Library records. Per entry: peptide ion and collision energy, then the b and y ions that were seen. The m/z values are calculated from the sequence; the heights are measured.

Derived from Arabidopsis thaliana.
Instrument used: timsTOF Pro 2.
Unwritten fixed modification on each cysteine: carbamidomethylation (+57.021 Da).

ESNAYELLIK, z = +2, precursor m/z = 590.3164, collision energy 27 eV
260.1969   100 "y(2)"
486.3650   100 "y(4)"
615.4076   87 "y(5)"
778.4709   65 "y(6)"
849.5081   65 "y(7)"
963.5510   96 "y(8)"

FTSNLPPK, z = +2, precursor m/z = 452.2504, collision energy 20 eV
341.2183   94 "y(3)"
450.1983   93 "b(4)"
563.2824   58 "b(5)"
568.3453   46 "y(5)"
655.3774   86 "y(6)"
756.4250   100 "y(7)"

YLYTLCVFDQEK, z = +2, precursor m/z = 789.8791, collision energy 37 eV
277.1547   96 "b(2)"
440.2180   47 "b(3)"
519.2409   100 "y(4)"
541.2657   64 "b(4)"
666.3093   63 "y(5)"
765.3777   62 "y(6)"
925.4084   60 "y(7)"
1038.4924   28 "y(8)"
1139.5402   21 "y(9)"
1302.6035   51 "y(10)"
1303.6028   58 "b(10)"

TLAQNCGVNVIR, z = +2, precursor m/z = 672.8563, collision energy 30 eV
286.1761   80 "b(3)"
501.3144   76 "y(4)"
528.2776   71 "b(5)"
600.3828   100 "y(5)"
657.4042   60 "y(6)"
931.4778   91 "y(8)"
1059.5364   22 "y(9)"
1130.5735   51 "y(10)"

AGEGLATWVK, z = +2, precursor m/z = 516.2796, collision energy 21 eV
428.2140   97 "b(5)"
533.3082   64 "y(4)"
604.3453   81 "y(5)"
717.4294   48 "y(6)"
774.4509   46 "y(7)"
786.3781   57 "b(8)"
903.4935   100 "y(8)"